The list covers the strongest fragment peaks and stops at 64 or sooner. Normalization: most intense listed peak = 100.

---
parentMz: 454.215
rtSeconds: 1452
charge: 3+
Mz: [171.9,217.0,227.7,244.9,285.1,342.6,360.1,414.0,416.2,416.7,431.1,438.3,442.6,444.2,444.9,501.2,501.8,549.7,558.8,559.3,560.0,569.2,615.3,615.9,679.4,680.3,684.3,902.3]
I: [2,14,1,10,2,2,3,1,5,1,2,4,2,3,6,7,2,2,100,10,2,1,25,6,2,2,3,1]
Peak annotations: y6 (684.3); y7(2+) +F (416.2); y9(2+) +VA (501.2); y11(2+) +LD (615.3); b2 +ML (244.9); b3 +D (360.1); a2 (217.0)
Peptide call: MLDVAFDDHAAR (prob. 0.99)
Intensity explained: 30% | Cleavages seen: 5 of 11 | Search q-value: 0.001 | Taxon: Halobacterium salinarum

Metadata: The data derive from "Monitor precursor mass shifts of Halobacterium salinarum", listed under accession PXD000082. Organisms in this study: Halobacterium salinarum and Homo sapiens. The study monitors systematic precursor mass shifts in high-resolution LC-MS/MS proteomics data, using tryptic digests of Halobacterium salinarum NRC-1 lysates, including a gas vesicle-depleted lysate, and human lung adenocarcinoma cell line lysates. This run is a gas vesicle-depleted lysate of H. salinarum NRC-1. Cells lysed; gas vesicles removed by flotation and ultracentrifugation (GV-depleted lysate); proteins trypsin-digested, C18 spin-column cleanup; LC-MS/MS on LTQ-Orbitrap XL, SEQUEST search. The sample: strain: NRC-1; material: gas vesicle-depleted cell lysate; medium: complex Halobacterium medium with trace metals (CM+). Protease: trypsin. Note that fragmentation was by CID. Fragment tolerance: 0.5 m/z.